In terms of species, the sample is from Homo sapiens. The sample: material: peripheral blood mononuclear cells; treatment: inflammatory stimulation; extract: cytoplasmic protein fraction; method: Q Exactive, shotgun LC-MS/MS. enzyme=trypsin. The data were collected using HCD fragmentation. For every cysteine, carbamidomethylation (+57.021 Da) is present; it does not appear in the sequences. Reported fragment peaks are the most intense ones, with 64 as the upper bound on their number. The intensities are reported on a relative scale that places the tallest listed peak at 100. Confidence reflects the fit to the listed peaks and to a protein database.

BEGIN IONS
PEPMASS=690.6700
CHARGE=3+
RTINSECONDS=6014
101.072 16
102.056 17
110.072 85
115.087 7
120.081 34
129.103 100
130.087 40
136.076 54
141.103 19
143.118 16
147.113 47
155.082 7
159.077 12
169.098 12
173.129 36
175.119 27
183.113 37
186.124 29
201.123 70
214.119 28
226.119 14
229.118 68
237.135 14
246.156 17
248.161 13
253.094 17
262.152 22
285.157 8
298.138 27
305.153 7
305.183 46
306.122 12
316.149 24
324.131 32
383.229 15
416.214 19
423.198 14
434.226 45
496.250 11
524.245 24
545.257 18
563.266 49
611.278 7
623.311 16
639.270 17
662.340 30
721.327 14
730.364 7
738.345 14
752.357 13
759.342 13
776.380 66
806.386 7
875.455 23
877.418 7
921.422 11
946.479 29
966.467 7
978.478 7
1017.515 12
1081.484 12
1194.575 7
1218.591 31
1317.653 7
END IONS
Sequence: IDSIADHVNSAAVNVEEGTK selected as M+1 (prob. 70%); alternatively IDSIADHVN[Deamidated]SAAVNVEEGTK (prob. 20%)
Organism: Homo sapiens; Neutral mass: 2068.988 Da (M+1 peak)
Interpreted peaks, taking the likeliest candidate:
102.056,imm E
110.072,imm H
129.103,y1-H2O
130.087,y1-NH3
147.113,y1
159.077,internal-SA
186.124,internal-VN-CO
201.123,a2
214.119,internal-VN
229.118,b2
237.135,internal-HV
248.161,y2
253.094,internal-DH
285.157,internal-AVN
298.138,b3-H2O
305.183,y3
316.149,b3
324.131,internal-ADH
416.214,y4-H2O
423.198,internal-ADHV
434.226,y4
545.257,y5-H2O
563.266,y5
662.340,y6
752.357,b7
759.342,y7-NH3
776.380,y7
875.455,y8
946.479,y9
978.478,y19++
1017.515,y10
1194.575,b12
1218.591,y12
1317.653,y13